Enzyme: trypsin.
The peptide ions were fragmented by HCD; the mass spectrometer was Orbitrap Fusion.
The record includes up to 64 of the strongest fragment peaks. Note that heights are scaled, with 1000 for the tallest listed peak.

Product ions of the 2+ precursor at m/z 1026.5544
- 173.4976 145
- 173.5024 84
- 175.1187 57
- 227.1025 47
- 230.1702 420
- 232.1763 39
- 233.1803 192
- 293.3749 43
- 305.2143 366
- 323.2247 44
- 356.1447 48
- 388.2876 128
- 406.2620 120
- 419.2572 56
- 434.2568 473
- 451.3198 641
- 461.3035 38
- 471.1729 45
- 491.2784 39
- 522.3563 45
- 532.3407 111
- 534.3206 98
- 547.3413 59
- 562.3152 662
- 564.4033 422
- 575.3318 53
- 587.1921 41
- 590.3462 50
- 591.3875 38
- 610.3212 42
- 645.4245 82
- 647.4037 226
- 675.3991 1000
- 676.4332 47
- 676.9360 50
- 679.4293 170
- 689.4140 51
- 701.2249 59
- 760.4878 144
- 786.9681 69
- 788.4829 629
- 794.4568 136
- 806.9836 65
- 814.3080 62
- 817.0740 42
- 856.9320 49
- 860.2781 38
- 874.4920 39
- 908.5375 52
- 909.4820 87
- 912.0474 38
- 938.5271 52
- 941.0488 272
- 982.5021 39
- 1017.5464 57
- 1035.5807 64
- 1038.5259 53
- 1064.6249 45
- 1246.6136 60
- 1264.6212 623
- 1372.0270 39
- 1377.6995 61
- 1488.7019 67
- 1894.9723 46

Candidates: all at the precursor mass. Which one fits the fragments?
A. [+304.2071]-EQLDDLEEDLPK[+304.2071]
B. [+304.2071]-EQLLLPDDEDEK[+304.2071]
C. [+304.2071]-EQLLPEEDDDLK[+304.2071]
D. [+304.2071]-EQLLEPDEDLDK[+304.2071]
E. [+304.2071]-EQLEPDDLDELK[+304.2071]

Best fit: C

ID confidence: confident
Marked peaks: int. PE 227.1025, intact tag 305.2143, int. PEE 356.1447, a1 406.2620, b1 434.2568, y1 451.3198, int. PEED 471.1729, a2 534.3206, b2 562.3152, y2 564.4033, a3 647.4037, b3 675.3991, y3 679.4293, int. PEEDDD 701.2249, a4 760.4878, b4 788.4829, y4 794.4568, y5 909.4820, parent-H2O++ 1017.5464, y6 1038.5259, y8-H2O 1246.6136, y8 1264.6212, y9 1377.6995, b10 1488.7019